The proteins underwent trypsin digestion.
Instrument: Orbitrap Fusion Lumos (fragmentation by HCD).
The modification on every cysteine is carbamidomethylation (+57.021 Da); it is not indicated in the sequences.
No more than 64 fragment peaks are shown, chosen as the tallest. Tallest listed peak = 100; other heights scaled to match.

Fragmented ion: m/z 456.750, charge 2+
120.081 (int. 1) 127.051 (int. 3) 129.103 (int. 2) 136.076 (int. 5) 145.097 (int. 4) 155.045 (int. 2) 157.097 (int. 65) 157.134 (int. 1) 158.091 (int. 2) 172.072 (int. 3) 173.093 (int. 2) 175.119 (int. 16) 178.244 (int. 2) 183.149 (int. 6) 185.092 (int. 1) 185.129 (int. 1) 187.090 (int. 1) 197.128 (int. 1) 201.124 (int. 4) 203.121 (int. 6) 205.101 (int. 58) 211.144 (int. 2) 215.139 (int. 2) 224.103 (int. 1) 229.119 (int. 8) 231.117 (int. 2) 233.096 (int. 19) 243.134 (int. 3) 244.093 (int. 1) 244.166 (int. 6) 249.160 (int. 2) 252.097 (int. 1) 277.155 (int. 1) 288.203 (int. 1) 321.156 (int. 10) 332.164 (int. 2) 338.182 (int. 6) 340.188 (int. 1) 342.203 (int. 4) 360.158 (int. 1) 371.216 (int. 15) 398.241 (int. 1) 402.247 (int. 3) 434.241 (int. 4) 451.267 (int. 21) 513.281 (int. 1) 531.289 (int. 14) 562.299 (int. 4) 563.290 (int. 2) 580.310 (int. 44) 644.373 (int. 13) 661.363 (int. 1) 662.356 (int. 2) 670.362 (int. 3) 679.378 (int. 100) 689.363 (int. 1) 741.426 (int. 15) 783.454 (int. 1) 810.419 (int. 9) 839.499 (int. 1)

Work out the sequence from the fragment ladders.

Given a precursor m/z of 456.750 and a charge of 2+, the neutral mass equals 911.485 Da.

y ladder, read from the C-terminal end, beginning with water plus a proton (19.018):
y1 175.119: +156.101 = R
y2 288.203: +113.084 = L/I
y3 402.247: +114.044 = N
y4 531.289: +129.042 = E
y5 644.373: +113.084 = L/I
y6 741.426: +97.053 = P
From: last y ion; to: whole peptide (MH+); difference: 171.07 = a gap (could be G + N, in either order)

Sequence with mass gaps: (171.07 Da)PLENLR. Leu and Ile weigh the same, so both are written L.

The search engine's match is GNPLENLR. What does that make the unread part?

171.07 Da is GN, whose residues add up to 171.064.
Calculated mass 911.482 Da; observed 911.485 Da.

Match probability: 99%
Peak labels:
b2-17	155.045
y1-17	158.091
b2	172.072
y1	175.119
b3-17	252.097
y2	288.203
y6^2+	371.216
y3	402.247
y4-18	513.281
y4	531.289
y5	644.373
y6	741.426
Probable co-eluting peptide: TMVELYR, charge 2, m/z 456.24; its peaks: b2 233.096, b3 332.164, y2 338.182, y3 451.267, y4 580.310, y5 679.378, y6 810.419